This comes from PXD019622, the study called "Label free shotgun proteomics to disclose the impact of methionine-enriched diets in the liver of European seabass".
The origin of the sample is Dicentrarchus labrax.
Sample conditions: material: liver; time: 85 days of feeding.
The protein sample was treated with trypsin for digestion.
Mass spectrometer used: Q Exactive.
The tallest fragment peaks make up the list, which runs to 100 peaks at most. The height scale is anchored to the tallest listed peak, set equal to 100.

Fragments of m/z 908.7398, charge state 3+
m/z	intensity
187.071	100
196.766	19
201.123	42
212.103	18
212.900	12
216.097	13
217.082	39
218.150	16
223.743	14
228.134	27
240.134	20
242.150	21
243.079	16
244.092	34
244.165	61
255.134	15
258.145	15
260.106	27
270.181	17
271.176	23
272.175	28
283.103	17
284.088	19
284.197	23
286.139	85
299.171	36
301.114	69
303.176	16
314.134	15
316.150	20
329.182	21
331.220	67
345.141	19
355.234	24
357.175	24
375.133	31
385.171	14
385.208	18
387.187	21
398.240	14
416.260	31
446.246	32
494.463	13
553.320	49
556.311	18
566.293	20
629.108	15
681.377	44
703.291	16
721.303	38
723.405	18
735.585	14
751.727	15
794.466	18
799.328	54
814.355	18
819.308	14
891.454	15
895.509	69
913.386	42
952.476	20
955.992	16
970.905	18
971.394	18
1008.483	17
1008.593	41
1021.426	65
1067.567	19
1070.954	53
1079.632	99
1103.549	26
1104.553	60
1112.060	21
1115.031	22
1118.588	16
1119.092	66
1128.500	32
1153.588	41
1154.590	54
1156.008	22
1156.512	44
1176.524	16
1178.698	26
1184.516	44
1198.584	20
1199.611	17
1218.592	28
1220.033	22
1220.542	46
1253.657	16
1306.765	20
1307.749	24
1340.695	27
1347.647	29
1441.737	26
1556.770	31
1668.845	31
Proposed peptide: GEVAGGLVTDLDNC[+57.0215]SVMAVDC[+57.0215]DDRR
ID confidence: 0.99
Calculated mass: 2723.1949 Da; Intensity explained: 34%; Bond coverage: 12 of 24; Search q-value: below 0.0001; Neutral mass: 2723.198 Da; Stretches of unproven order: G1-E2, G6-L7, L11-D12, N13-D20, C21-D22
Marked peaks: y2 331.220; y3 446.246; y5 721.303; y13(2+) 799.328; y15(2+) 913.386; y16(2+) 970.905; y17(2+) 1021.426; y18(2+) 1070.954; y20(2+) 1156.008; y21(2+) 1184.516; y22(2+) 1220.033; b2 187.071; b3 286.139; b4 357.175; y5-18 703.291; y6-17 819.308; b7-18 566.293; a3 258.145; a4 329.182; internal-VAG 228.134; internal-GLV 270.181; internal-AGGL 299.171; internal-VTD 316.150; internal-VDC[+57.0215] 375.133; y20(2+) isotope 1156.512; y22(2+) isotope 1220.542